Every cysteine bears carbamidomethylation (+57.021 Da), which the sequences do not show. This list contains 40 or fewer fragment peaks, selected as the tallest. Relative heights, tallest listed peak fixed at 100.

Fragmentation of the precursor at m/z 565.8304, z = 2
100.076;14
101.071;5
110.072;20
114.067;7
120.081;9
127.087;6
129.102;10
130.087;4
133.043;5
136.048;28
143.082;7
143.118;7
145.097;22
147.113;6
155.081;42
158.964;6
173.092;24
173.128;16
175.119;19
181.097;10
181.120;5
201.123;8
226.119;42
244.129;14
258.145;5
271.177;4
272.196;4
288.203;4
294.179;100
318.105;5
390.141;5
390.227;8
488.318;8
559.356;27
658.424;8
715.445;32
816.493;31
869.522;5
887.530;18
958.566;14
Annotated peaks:
* 143.082 = internal-AA
* 145.097 = a2
* 155.081 = b2-H2O
* 173.092 = b2
* 173.128 = internal-TV-CO
* 175.119 = y1
* 201.123 = internal-TV
* 226.119 = b3-H2O
* 244.129 = b3
* 258.145 = internal-TGV
* 271.177 = y2-NH3
* 288.203 = y2
* 488.318 = y4
* 559.356 = y5
* 658.424 = y6
* 715.445 = y7
* 816.493 = y8
* 869.522 = y9-H2O
* 887.530 = y9
* 958.566 = y10
Peptide: ATAATGVATVIR (confident, 99%)
Elemental formula: C48H87N15O16
Calculated monoisotopic mass: 1129.6455 Da
Precursor mass error: +0.6 ppm
Share of listed intensity explained: 57%
Bonds covered: 9 of 11
Cleavage: one end was not made by the enzyme
Residues the ladder does not order: A1-T2, T9-V10

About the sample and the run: The origin of the sample is Rattus norvegicus. Experimental condition: method: nanoLC-MS/MS, data-dependent acquisition, label-free. Enzymatic digestion was performed using trypsin.